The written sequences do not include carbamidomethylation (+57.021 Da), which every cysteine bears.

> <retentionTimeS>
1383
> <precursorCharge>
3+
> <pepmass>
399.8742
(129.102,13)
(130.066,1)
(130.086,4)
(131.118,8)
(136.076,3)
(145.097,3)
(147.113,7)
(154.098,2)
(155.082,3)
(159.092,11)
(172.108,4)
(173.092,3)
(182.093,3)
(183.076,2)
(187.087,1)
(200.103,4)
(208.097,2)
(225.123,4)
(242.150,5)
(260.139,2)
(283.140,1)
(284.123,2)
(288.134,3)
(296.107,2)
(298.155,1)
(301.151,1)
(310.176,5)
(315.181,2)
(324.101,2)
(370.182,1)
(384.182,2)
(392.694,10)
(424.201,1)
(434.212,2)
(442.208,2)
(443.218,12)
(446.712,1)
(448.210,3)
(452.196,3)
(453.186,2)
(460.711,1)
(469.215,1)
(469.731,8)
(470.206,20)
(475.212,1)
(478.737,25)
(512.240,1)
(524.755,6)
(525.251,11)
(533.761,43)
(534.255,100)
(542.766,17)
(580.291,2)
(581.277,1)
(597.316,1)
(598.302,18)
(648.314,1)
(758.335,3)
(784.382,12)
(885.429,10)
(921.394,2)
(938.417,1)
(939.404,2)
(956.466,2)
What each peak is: 147.11 y1+ +K | 310.18 y2+ +Y | 470.21 y3+ +C | 598.30 y4+ +K | 784.38 y5+ +W | 392.69 y5++ | 885.43 y6+ +T | 443.22 y6++ | 956.47 y7+ +A | 478.74 y7++ | 542.77 y8++ +Q | 242.15 b2+ +IQ | 129.10 y1-H2O+ | 130.09 y1-NH3+ | 452.20 y3-H2O+ | 580.29 y4-H2O+ | 581.28 y4-NH3+ | 384.18 y5-NH3++ | 434.21 y6-H2O++ | 469.73 y7-H2O++ | 533.76 y8-H2O++ | 534.26 y8-NH3++ | 225.12 b2-NH3+ | 145.10 internal AT-CO | 155.08 internal AT-H2O | 172.11 internal QA-CO | 173.09 internal AT | 200.10 internal QA | 260.14 internal TW-CO | 283.14 internal QAT-H2O | 288.13 internal TW | 296.11 internal CY-CO | 301.15 internal QAT | 315.18 internal WK | 324.10 internal CY | 475.21 internal WKC | 136.08 immonium Y | 159.09 immonium W
Peptide: IQATWKCYK
Reliability: 0.99
Other contenders: none in contention
Modified residues: only the fixed ones | Precursor error: -0.4 ppm | Residues whose order the peaks leave open: none

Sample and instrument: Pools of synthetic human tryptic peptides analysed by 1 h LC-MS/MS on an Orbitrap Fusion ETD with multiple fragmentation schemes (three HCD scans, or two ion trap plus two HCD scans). Sample details: run type: standard. Fragmentation by HCD. The peptides are synthetic standards.